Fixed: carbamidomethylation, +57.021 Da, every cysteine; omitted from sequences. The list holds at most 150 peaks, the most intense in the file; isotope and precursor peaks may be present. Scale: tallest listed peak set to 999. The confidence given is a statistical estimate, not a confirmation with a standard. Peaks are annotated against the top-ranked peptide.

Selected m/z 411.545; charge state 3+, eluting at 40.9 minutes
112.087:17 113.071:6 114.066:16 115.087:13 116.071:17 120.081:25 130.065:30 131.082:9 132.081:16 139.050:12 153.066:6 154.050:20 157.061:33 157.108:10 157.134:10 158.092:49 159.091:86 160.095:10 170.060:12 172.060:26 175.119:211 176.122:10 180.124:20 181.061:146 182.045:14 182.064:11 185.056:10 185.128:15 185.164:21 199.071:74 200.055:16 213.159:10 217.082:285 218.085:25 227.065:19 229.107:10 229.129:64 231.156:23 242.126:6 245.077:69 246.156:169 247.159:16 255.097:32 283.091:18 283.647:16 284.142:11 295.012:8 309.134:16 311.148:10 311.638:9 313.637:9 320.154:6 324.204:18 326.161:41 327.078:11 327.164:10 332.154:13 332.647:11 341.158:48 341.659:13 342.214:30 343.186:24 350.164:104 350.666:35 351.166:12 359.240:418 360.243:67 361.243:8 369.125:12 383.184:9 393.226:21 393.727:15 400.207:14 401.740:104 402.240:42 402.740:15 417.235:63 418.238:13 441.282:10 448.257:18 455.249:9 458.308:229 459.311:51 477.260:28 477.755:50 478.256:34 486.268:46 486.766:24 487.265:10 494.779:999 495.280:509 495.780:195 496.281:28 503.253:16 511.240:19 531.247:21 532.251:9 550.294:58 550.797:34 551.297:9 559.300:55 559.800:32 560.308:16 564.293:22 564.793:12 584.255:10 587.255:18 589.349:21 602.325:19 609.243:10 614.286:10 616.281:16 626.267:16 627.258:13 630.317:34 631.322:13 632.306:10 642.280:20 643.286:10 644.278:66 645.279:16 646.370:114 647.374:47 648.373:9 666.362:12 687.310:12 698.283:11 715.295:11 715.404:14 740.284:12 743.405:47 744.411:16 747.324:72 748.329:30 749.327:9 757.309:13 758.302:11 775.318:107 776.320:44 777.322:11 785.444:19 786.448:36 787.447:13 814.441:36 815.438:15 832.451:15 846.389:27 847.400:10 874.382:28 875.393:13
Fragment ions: 175.12 y1 +R; 246.16 y2 +A; 359.24 y3 +L; 180.12 y3++; 458.31 y4 +V; 589.35 y5 +M; 646.37 y6 +G; 401.74 y7++ +R; 494.78 y8++ +W; 559.30 y9++ +E; 245.08 b2 +DE; 587.26 b4 +WR; 644.28 b5 +G; 775.32 b6 +M; 874.38 b7 +V; 157.11 y1-H2O; 158.09 y1-NH3; 229.13 y2-NH3; 342.21 y3-NH3; 441.28 y4-NH3; 785.44 y7-NH3; 393.23 y7-NH3++; 486.27 y8-NH3++; 550.29 y9-H2O++; 227.07 b2-H2O; 626.27 b5-H2O; 313.64 b5-H2O++; 757.31 b6-H2O; 217.08 a2; 616.28 a5; 747.32 a6; 846.39 a7; 157.13 int LA-CO; 185.13 int LA; 185.16 int VL-CO; 213.16 int VL; 343.19 int WR; 400.21 int WRG; 531.25 int WRGM; 112.09 imm(R-NH3); 159.09 imm(W); 160.10 imm(W) iso1; 176.12 y1 iso1; 218.09 a2 iso1; 247.16 y2 iso1; 360.24 y3 iso1; 361.24 y3 iso2; 393.73 y7-NH3++ iso1; 402.24 y7++ iso1; 402.74 y7++ iso2; 459.31 y4 iso1; 486.77 y8-NH3++ iso1; 487.27 y8-NH3++ iso2; 495.28 y8++ iso1; 495.78 y8++ iso2; 496.28 y8++ iso3; 532.25 int WRGM iso1; 550.80 y9-H2O++ iso1; 551.30 y9-H2O++ iso2; 559.80 y9++ iso1; 645.28 b5 iso1; 647.37 y6 iso1; 648.37 y6 iso2; 748.33 a6 iso1; 749.33 a6 iso2; 776.32 b6 iso1; 777.32 b6 iso2; 847.40 a7 iso1; 875.39 b7 iso1
Sequence: DEWRGMVLAR
Conf.: 0.99
Mods: none
Explained intensity: 74%
Species: Homo sapiens
Observed mass: 1231.613 Da
Order not shown by the fragments: none

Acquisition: The sample under study is from Homo sapiens. The digestion used trypsin. Fragmentation technique: HCD.